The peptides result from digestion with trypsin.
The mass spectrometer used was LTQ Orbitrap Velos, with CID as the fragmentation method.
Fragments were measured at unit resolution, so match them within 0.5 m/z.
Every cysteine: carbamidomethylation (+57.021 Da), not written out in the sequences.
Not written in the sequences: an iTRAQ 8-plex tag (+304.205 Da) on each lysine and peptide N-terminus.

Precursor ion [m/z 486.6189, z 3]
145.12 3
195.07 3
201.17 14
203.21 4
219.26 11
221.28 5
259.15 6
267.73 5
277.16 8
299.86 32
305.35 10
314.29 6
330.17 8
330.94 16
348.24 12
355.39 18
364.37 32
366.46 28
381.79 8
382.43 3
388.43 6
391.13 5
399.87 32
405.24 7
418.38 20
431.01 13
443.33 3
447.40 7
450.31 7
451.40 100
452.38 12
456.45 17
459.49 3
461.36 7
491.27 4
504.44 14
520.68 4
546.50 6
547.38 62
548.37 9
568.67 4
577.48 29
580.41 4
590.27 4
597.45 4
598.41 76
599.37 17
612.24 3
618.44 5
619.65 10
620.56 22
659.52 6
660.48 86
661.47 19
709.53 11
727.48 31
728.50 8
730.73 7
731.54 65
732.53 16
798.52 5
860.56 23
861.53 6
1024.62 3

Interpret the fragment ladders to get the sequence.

Neutral precursor mass: 1456.835 Da, from m/z 486.6189 at charge 3+.

y ions in order from the C-terminus, measured from water plus a proton (19.018):
y1 451.40: +432.38 = K(+304.21)
y2 598.41: +147.01 = possibly F, or M(+15.99)
y3 727.48: +129.07 = E
y4 798.52: +71.04 = A
The last y ion falls 659.32 short of MH+, which corresponds to residues left unassigned

Start at 1.007 (a proton) and follow the b series from the N-terminus:
b1 418.38: +417.37 = L/I with the terminal +304.21
b2 547.38: +129.00 = E
b3 660.48: +113.10 = L/I
b4 731.54: +71.06 = A
b5 860.56: +129.02 = E
The gap from the last b ion to the whole peptide (MH+, less water) is 579.27, which corresponds to possibly F + K(+304.21), or K(+304.21) + M(+15.99)

What the steps support is LELAE{147.01}K; they leave the rest open. Mass does not tell L from I, so L stands for either.

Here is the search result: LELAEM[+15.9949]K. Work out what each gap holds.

M[+15.9949] accounts for the 147.01 gap (calc. 147.035).
Its calculated mass is 1456.842 Da, and the precursor gives 1456.835.

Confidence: 99%
Peak assignments: y2^2+ at 299.86, b3^2+ at 330.94, y3^2+ at 364.37, b4^2+ at 366.46, y4^2+ at 399.87, b1 at 418.38, b5^2+ at 431.01, y1 at 451.40, y1 iso1 at 452.38, y5^2+ at 456.45, b6^2+ at 504.44, b2 at 547.38, b2 iso1 at 548.37, y2-H2O at 580.41, y2 at 598.41, y2 iso1 at 599.37, b3 at 660.48, b3 iso1 at 661.47, y3-H2O at 709.53, y3 at 727.48, y3 iso1 at 728.50, b4 at 731.54, b4 iso1 at 732.53, y4 at 798.52, b5 at 860.56, b5 iso1 at 861.53